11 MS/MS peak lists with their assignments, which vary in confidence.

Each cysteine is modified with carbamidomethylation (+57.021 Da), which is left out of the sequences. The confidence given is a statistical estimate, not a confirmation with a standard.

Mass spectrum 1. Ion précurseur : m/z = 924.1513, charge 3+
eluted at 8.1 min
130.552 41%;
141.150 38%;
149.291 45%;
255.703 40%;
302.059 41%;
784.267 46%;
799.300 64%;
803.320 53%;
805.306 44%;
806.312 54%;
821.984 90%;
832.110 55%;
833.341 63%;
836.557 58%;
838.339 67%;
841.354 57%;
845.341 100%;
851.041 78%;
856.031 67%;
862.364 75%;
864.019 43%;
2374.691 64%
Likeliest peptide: no reliable match

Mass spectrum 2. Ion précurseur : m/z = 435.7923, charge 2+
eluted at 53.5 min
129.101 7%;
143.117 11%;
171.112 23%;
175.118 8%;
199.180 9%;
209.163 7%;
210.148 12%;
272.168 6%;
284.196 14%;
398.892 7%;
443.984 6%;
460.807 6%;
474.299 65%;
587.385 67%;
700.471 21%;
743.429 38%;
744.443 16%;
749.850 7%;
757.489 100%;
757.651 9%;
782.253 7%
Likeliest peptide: IGLLSLVR (prob. 0.95)
Matched peaks:
143.117 a2
171.112 b2
175.118 y1
284.196 b3
474.299 y4
587.385 y5
700.471 y6
757.489 y7

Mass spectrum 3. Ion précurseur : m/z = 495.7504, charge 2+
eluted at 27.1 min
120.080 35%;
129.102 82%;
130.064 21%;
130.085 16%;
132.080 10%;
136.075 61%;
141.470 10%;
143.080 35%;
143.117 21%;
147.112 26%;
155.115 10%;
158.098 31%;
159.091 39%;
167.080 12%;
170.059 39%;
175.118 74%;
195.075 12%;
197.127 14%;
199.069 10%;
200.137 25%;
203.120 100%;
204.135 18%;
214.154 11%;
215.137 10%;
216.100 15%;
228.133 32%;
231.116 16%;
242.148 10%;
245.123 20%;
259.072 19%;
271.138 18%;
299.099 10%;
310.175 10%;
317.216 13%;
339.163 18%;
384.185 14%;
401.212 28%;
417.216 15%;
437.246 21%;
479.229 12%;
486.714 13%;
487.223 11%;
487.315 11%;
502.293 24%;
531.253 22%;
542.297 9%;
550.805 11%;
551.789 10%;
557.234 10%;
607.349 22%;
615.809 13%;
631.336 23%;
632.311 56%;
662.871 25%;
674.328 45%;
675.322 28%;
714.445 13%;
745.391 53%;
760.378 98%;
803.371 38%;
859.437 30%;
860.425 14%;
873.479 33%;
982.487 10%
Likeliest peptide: MVEELVDR (prob. 0.85)
Matched peaks:
175.118 y1
203.120 a2
231.116 b2
502.293 y4
631.336 y5
760.378 y6
859.437 y7

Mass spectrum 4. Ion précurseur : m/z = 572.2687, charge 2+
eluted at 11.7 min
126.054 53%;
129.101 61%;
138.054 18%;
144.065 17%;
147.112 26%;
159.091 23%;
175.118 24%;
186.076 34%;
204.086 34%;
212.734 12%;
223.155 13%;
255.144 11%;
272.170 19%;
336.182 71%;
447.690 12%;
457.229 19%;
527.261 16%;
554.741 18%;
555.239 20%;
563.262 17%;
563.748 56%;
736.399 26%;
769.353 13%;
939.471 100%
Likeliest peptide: unassigned

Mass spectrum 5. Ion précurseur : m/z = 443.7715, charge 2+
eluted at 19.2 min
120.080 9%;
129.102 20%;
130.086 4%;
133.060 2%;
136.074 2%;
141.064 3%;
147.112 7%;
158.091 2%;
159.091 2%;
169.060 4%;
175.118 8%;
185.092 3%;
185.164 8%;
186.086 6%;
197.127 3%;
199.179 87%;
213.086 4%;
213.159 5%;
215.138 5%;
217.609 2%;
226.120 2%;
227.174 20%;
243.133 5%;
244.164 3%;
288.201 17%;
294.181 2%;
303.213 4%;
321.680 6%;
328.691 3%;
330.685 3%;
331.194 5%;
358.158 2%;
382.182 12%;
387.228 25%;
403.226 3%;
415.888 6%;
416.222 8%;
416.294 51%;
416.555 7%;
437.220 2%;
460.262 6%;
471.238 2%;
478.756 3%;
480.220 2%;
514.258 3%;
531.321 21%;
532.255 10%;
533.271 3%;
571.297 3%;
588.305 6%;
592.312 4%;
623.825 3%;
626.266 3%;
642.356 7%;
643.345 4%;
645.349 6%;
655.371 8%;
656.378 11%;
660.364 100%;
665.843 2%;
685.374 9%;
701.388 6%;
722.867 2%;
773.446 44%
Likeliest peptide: LLEDIRK (prob. 0.90)
Matched peaks:
129.102 y1-H2O
130.086 y1-NH3
147.112 y1
199.179 a2
215.138 internal LE-CO
227.174 b2
243.133 internal LE
303.213 y2
321.680 y5-H2O^2+
330.685 y5^2+
358.158 internal LED
387.228 y6^2+
416.294 y3
471.238 b4
514.258 internal EDIR
531.321 y4
642.356 y5-H2O
660.364 y5
773.446 y6

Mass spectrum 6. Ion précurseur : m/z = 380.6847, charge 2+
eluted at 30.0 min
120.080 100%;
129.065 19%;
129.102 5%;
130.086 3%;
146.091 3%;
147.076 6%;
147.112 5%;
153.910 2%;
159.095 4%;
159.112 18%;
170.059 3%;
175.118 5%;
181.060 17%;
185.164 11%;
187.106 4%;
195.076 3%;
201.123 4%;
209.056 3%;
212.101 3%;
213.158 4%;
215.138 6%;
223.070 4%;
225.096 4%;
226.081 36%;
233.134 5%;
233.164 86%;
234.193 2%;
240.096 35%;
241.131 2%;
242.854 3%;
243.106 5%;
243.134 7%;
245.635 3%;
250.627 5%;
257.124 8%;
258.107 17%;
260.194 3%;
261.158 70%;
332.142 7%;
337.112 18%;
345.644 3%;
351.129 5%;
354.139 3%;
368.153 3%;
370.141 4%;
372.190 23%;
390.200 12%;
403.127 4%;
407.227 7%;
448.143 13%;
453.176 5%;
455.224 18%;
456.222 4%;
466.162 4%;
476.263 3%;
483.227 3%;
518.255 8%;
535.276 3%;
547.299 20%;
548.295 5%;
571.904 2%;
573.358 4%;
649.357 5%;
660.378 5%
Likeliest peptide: unassigned

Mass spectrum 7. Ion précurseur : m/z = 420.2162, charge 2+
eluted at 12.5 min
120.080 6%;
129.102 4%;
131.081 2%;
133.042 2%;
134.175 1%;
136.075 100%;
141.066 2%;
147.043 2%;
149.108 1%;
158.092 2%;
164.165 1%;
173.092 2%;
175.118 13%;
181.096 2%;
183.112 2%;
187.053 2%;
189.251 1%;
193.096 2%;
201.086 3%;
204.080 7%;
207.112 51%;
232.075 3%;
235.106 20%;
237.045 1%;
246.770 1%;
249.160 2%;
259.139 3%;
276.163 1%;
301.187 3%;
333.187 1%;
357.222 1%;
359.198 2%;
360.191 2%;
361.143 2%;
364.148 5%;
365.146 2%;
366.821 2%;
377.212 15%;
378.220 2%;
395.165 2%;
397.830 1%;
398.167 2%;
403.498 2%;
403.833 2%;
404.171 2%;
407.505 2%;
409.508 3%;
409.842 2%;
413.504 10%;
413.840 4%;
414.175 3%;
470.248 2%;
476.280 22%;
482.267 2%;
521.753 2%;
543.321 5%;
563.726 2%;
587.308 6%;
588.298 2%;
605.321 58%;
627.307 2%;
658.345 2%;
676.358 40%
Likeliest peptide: YAEVTTR (prob. 0.95)
Matched peaks:
136.075 immonium Y
158.092 y1-NH3
173.092 internal AE-CO
175.118 y1
201.086 internal AE
207.112 a2
235.106 b2
259.139 y2-NH3
276.163 y2
359.198 y3-H2O
364.148 b3
377.212 y3
476.280 y4
587.308 y5-H2O
588.298 y5-NH3
605.321 y5
658.345 y6-H2O
676.358 y6

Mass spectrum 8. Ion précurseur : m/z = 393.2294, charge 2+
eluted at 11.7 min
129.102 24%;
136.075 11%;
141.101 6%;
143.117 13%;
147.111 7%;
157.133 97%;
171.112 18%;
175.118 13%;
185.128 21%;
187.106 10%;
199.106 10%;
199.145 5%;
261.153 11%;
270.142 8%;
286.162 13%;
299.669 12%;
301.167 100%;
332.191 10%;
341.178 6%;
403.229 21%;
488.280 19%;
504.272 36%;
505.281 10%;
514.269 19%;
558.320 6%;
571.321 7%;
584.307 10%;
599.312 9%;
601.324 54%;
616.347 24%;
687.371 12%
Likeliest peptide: AIPTAANK (prob. 0.95)
Matched peaks:
129.102 y1-H2O
147.111 y1
157.133 a2
171.112 internal PT-CO
185.128 b2
199.106 internal PT
261.153 y2
270.142 internal PTA
301.167 y6^2+
332.191 y3
341.178 internal PTAA
403.229 y4
504.272 y5
584.307 y6-NH3
601.324 y6

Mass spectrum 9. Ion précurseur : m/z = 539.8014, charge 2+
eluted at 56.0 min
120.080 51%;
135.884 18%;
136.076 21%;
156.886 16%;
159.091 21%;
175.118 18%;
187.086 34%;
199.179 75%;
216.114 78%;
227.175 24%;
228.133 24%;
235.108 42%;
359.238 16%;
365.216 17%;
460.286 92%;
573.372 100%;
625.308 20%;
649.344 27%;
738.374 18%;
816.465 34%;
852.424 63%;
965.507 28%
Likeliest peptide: ILNLMEAFK (prob. 0.95)
Matched peaks:
120.080 immonium F
199.179 a2
227.175 b2
365.216 y3
738.374 y6
852.424 y7
965.507 y8

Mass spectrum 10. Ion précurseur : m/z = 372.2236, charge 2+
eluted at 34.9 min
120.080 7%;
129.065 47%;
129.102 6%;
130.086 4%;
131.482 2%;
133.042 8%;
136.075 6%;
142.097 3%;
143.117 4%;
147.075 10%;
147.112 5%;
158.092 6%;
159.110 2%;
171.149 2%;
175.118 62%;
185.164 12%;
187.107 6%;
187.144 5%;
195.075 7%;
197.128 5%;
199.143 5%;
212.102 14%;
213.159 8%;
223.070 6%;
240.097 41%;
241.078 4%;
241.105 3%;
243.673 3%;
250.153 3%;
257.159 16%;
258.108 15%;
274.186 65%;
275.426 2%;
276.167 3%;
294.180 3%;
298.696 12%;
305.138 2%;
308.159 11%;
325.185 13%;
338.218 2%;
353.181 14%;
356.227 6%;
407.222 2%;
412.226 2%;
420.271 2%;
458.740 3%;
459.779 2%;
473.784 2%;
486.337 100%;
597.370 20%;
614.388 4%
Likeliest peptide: unidentified

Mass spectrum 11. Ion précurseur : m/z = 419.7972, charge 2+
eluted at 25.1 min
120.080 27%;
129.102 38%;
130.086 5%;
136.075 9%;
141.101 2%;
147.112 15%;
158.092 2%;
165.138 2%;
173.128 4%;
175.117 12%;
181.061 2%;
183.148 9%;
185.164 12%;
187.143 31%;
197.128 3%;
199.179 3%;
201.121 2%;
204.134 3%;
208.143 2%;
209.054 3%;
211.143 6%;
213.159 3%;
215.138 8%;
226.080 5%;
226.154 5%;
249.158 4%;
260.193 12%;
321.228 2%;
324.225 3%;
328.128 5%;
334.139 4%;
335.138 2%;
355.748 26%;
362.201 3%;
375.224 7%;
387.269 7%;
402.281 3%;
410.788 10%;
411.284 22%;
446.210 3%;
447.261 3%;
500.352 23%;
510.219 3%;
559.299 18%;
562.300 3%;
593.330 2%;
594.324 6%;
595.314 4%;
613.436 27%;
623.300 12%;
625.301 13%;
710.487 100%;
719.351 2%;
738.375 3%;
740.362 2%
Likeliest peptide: KPLLIVR (prob. 0.85)
Matched peaks:
158.092 y1-NH3
175.117 y1
183.148 internal PL-CO
185.164 internal IV-CO
208.143 b2-H2O
211.143 internal PL
213.159 internal IV
226.154 b2
321.228 b3-H2O
324.225 b6-NH3^2+
355.748 y6^2+
387.269 y3
410.788 p-H2O^2+
411.284 p-NH3^2+
500.352 y4
613.436 y5
710.487 y6

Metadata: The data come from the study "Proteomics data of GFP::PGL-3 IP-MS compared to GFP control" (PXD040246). Organism of origin: Caenorhabditis elegans. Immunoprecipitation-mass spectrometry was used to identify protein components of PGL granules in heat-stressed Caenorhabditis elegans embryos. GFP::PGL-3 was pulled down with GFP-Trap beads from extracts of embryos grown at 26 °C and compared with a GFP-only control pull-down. Sample details: material: embryos; treatment: heat stress (26 °C); extract: GFP-Trap immunoprecipitation. Digestion protease: trypsin. Fragmentation was carried out by HCD, with Orbitrap Exploris 480 as the instrument.